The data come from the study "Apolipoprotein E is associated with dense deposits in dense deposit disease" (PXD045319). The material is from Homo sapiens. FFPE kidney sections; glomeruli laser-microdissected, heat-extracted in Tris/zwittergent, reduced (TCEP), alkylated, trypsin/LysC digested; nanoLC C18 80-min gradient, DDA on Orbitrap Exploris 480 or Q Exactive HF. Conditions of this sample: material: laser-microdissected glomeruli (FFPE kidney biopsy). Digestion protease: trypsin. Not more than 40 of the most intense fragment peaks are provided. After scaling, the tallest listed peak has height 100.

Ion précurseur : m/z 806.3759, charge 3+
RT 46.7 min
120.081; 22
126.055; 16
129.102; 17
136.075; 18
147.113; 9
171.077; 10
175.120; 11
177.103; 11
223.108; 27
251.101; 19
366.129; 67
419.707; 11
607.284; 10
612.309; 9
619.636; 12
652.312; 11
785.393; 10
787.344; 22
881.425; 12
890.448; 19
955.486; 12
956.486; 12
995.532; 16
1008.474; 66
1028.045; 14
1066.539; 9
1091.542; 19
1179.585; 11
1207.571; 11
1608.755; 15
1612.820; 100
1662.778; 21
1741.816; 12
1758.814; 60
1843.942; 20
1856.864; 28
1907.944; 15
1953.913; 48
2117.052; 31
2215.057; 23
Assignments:
m/z 366.13: b_3
m/z 1758.81: y_15
m/z 223.11: a_2
m/z 120.08: imm(F)
m/z 251.10: b_2
m/z 136.08: imm(Y)
m/z 129.10: y_1-H2O
m/z 956.49: y_8 13C
m/z 955.49: y_8
m/z 1207.57: y_10
m/z 147.11: y_1
Sequence: SYDVPPPPMEPDHPFYSNISK
Conf.: high, 90%
Next best: none
Mods: none
Molecular formula: C111H157N25O34S
Precursor error: +0.5 ppm
Matched intensity: 31%
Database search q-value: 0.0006